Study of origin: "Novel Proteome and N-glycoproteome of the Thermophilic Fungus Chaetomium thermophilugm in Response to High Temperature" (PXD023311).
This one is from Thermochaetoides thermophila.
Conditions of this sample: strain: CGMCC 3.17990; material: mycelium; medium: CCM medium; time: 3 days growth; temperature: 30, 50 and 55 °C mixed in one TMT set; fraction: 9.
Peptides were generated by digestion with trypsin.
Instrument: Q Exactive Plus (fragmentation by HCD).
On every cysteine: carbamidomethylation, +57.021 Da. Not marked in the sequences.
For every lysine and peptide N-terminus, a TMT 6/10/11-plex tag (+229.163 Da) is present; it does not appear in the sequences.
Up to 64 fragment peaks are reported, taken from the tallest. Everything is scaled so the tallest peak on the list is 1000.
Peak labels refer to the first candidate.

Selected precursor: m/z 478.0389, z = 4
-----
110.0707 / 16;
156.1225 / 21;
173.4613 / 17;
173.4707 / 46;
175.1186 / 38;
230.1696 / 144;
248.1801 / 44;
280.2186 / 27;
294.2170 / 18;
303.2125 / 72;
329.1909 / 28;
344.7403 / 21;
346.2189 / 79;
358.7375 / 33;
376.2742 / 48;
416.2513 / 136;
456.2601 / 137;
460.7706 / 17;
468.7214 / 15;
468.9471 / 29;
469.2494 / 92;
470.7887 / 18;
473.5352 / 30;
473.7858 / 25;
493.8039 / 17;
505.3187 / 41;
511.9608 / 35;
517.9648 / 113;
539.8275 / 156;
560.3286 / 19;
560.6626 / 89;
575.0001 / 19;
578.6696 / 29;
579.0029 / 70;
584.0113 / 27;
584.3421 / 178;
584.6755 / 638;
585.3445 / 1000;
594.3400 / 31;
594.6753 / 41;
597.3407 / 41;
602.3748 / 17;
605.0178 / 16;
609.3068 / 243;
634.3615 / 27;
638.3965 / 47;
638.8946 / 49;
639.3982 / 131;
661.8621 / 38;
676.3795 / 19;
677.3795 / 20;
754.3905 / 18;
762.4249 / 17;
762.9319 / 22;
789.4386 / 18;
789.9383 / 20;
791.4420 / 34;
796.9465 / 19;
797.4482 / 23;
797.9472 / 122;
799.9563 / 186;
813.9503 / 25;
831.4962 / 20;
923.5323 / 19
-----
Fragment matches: 376.2742 [y1], 505.3187 [y2], 634.3615 [y3], 539.8275 [y5++], 597.3407 [y6++], 661.8621 [y7++], 294.2170 [b1++], 358.7375 [b2++], 831.4962 [b3], 416.2513 [b3++], 638.3965 [b5++], 468.9471 [b6+++], 511.9608 [b7+++], 473.5352 [precursor-H2O++++], 473.7858 [precursor-NH3++++], 230.1696 [cleaved tag], 638.8946 [b5++ M+1]
Possible identities: {"KEDSKEEK": "90%"}
PTMs: only the fixed ones | Molecular formula: C72[13C]16H149N15[15N]4O26 | Theoretical neutral mass: 1908.1339 Da | Precursor error: -3.9 ppm | Bond coverage: 6 of 7 | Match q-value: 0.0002 | Source protein: thioredoxin-dependent peroxiredoxin (CTHT_0063520, G0SEF1) | Stretches of unproven order: S4-K5